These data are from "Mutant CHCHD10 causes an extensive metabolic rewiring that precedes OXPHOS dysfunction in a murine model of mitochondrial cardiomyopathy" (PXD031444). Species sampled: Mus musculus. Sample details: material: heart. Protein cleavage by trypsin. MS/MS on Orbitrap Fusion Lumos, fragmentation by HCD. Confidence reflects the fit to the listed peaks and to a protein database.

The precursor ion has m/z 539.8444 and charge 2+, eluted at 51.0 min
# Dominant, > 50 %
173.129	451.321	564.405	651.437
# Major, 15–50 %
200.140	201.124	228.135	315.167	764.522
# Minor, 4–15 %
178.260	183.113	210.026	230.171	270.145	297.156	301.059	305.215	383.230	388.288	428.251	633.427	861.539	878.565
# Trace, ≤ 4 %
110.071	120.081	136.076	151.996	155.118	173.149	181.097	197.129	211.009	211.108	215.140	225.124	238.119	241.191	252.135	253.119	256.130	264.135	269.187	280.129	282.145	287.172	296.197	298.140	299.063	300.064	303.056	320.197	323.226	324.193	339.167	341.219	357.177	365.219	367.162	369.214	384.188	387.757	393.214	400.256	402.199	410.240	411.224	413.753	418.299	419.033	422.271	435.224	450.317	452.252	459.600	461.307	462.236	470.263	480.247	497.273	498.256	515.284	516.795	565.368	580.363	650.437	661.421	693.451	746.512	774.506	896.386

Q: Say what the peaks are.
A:
173.129: a2
183.113: b2-H2O
200.140: internal LN-CO
201.124: b2
228.135: internal LN
287.172: a3
297.156: b3-H2O
298.140: b3-NH3
305.215: tag ion
315.167: b3
341.219: internal LNL
400.256: a4
410.240: b4-H2O
411.224: b4-NH3
428.251: b4
451.321: y1
497.273: b5-H2O
498.256: b5-NH3
515.284: b5
564.405: y2
633.427: y3-H2O
651.437: y3
746.512: y4-H2O
764.522: y4
861.539: y5-NH3
878.565: y5

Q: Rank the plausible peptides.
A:
1. SLNLSLK(tmtpro), probability 98%

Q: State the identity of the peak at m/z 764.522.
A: mz=764.522; ion=y4; description=the last 4 residues (LSLK), charge 1+

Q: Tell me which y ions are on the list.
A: y1, y2, y3, y4 and y5.

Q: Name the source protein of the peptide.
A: NADH-ubiquinone oxidoreductase chain 5 (Mtnd5, P03921), residues 541 to 547; it is shared, with other genes numbering 4.

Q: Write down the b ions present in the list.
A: b2, b3, b4 and b5.